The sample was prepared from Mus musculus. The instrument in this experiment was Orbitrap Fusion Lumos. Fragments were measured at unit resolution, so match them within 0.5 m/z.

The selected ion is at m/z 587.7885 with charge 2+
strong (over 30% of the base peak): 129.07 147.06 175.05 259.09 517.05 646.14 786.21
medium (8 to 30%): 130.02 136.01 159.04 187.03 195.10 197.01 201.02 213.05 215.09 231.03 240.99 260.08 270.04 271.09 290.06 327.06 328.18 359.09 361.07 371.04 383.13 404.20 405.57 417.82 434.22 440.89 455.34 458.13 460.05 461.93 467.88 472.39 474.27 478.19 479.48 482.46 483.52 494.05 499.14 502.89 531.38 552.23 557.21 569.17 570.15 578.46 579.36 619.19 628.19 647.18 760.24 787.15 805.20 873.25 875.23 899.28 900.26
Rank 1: KFICIS(ph)DLR
Confidence in the match: more likely than not
Not ruled out: ISTT(ph)FPSTLK (less likely)
Observed mass: 1173.562 Da
Assigned peaks, assuming the first:
y1+: 175.05
y6+: 786.21
b2-NH3+: 259.09
y7+: 899.28
y6+ isotope: 787.15
y4+: 570.15
b4-H2O+: 474.27
b3-H2O+: 371.04
y7+ isotope: 900.26
y2-H2O+: 270.04
a3+: 361.07